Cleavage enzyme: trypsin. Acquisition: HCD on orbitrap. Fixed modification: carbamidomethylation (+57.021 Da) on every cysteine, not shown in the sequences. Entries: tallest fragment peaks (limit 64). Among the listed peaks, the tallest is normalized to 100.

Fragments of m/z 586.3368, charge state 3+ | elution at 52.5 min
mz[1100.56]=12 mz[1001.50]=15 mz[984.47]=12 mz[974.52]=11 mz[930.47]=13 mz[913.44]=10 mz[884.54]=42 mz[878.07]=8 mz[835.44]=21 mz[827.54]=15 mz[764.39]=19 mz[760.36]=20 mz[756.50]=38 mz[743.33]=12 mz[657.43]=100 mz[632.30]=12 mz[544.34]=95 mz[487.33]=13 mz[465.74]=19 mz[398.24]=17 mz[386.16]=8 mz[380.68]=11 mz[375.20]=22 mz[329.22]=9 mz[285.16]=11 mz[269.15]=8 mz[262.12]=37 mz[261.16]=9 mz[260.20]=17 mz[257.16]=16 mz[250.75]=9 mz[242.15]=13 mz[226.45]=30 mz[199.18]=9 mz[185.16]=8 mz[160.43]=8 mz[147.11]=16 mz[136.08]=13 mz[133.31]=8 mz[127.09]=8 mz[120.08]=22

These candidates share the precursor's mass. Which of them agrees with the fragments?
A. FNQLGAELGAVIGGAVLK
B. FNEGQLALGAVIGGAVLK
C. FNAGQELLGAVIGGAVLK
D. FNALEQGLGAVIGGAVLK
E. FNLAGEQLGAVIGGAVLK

Option: E; peptide: FNLAGEQLGAVIGGAVLK. Tally of matched b and y ions: 14 for A, 14 for B, 14 for C, 14 for D and 16 for E.

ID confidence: 99%
Peak labels: 120.08 (imm. F); 147.11 (y1); 242.15 (int QL); 260.20 (y2); 262.12 (b2); 285.16 (int GGAV); 329.22 (y7 2+); 375.20 (b3); 386.16 (int AGEQ); 487.33 (y5); 544.34 (y6); 632.30 (b6); 657.43 (y7); 743.33 (b7-NH3); 756.50 (y8); 760.36 (b7); 827.54 (y9); 884.54 (y10); 913.44 (b9-NH3); 930.47 (b9); 984.47 (b10-NH3); 1001.50 (b10); 1100.56 (b11)